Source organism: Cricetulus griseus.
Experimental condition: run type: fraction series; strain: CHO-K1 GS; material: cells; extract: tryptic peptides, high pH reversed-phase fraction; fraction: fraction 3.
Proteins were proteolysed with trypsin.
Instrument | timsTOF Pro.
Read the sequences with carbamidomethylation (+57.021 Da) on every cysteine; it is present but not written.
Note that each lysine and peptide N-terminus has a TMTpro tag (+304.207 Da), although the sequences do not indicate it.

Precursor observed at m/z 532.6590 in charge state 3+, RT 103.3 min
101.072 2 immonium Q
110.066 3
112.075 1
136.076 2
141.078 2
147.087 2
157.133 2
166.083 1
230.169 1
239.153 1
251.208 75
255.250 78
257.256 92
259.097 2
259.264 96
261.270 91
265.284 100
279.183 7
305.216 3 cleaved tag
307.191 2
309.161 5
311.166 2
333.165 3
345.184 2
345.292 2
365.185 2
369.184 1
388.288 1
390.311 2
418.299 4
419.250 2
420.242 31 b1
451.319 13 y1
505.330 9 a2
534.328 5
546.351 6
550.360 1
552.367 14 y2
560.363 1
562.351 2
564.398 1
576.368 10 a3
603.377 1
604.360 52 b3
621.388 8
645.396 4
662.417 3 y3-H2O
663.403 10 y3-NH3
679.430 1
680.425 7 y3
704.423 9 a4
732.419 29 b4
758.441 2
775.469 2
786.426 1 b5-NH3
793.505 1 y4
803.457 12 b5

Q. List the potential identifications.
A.
- DLAQALQTK [99%]

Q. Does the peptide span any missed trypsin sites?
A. No missed cleavages.

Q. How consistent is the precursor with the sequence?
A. m/z (calc) = 532.6586; error = +0.8 ppm.

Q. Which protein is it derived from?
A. Fatty acid synthase (Fasn, G3GXD7), residues 1144 to 1152 (shared; other genes: 1).